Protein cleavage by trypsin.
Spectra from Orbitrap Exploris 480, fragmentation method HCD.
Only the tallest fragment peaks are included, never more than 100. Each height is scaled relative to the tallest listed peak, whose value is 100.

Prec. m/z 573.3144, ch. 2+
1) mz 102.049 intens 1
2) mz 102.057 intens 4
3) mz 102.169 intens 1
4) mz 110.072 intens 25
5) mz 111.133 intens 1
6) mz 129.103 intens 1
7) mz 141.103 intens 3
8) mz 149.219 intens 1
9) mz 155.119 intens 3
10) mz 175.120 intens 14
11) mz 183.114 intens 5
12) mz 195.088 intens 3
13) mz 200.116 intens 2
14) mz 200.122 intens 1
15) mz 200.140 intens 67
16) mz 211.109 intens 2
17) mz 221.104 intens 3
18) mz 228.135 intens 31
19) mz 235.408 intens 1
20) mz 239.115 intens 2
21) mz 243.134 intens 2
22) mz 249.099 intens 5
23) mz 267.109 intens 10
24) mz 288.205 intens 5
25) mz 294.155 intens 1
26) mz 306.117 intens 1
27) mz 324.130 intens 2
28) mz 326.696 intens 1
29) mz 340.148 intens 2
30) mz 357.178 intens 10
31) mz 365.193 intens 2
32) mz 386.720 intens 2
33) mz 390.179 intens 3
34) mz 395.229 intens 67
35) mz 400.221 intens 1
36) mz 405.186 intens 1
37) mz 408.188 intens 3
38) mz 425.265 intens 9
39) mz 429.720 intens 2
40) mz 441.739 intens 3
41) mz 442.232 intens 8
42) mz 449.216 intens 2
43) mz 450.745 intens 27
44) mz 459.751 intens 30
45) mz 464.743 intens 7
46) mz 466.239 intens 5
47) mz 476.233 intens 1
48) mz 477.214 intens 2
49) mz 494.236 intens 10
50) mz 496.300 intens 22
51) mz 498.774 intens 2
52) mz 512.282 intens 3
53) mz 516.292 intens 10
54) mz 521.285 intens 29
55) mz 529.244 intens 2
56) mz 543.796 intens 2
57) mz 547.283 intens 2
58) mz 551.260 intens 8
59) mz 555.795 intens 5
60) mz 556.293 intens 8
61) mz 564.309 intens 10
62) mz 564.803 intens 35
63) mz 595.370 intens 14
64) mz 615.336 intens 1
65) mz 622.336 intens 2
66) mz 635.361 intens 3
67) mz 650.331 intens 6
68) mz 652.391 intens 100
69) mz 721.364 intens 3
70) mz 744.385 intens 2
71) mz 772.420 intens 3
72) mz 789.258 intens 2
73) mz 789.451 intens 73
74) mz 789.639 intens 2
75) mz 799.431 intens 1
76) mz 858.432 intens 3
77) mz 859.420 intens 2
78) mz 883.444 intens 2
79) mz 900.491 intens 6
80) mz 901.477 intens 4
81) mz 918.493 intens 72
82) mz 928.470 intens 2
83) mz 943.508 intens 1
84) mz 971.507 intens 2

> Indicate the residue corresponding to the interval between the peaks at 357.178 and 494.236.
Taking the difference yields 137.058, in agreement with histidine (H), residue mass 137.059.

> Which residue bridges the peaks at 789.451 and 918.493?
The spacing comes out at 129.042. That corresponds to glutamate (E), residue mass 129.043.

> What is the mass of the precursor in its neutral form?
1144.614 Da, where the mass equals 2 times (m/z − 1.00728).

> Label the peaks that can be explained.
[(175.120, "y1"), (288.205, "y2"), (425.265, "y3"), (496.300, "y4"), (595.370, "y5"), (652.391, "y6"), (326.696, "y6++"), (789.451, "y7"), (395.229, "y7++"), (918.493, "y8"), (459.751, "y8++"), (516.292, "y9++"), (228.135, "b2"), (357.178, "b3"), (494.236, "b4"), (551.260, "b5"), (650.331, "b6"), (721.364, "b7"), (858.432, "b8"), (429.720, "b8++"), (971.507, "b9"), (635.361, "y6-NH3"), (772.420, "y7-NH3"), (386.720, "y7-NH3++"), (900.491, "y8-H2O"), (450.745, "y8-H2O++"), (211.109, "b2-NH3"), (340.148, "b3-NH3"), (477.214, "b4-NH3"), (200.140, "a2"), (466.239, "a4"), (622.336, "a6"), (943.508, "a9"), (564.309, "p-H2O++"), (564.803, "p-NH3++"), (195.088, "int. HG"), (239.115, "int. EH-CO"), (243.134, "int. IE"), (249.099, "int. EH-H2O"), (267.109, "int. EH"), (294.155, "int. HGV"), (324.130, "int. EHG"), (365.193, "int. HGVA"), (110.072, "Imm-H")]

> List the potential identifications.
  NIEHGVAHIR: 0.99

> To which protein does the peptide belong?
Small ribosomal subunit protein uS11 (rpsK, A0A1M6GA75, Desulfofundulus thermosubterraneus), residues 15 to 24.

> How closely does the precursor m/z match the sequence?
The m/z should be 573.3123 in theory, so the error is +3.6 ppm.

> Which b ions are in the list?
b2, b3, b4, b5, b6, b7, b8 and b9.